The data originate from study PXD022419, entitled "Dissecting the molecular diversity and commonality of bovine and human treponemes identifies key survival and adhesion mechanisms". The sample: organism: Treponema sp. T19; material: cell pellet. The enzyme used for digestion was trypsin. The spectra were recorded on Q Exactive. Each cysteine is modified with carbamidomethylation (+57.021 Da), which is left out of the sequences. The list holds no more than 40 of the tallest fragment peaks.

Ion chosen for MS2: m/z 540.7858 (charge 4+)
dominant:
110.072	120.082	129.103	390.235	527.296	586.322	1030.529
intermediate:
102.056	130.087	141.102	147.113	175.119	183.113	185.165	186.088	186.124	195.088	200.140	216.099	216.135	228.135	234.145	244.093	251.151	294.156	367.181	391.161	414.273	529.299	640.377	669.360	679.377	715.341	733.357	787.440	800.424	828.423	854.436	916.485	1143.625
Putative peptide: KATLDGM[+15.9949]ANVLNEFLHGVSK
Assignment confidence: 0.99
Modified residues: oxidation on M7 | Molecular formula: C94H154N26O30S | Theoretical neutral mass: 2159.1045 Da | Bonds covered: 14 of 19 | Precursor neutral mass: 2159.114 Da
Ions assigned: E immonium 102.056, H immonium 110.072, F immonium 120.082, y1-H2O 129.103, y1-NH3 130.087, y1 147.113, b2-NH3 183.113, internal AN 186.088, internal HG 195.088, b2 200.140, internal NE-CO 216.099, y2-H2O 216.135, internal LN 228.135, y2 234.145, internal NE 244.093, internal LH 251.151, internal HGV 294.156, b7(2+) 367.181, y4 390.235, internal NEF 391.161, b4 414.273, y5 527.296, b5 529.299, b6 586.322, y6 640.377, b7-CH4SO 669.360, b7-H2O 715.341, b7 733.357, y7 787.440, b9-CH4SO 854.436, y8 916.485, y9 1030.529, y10 1143.625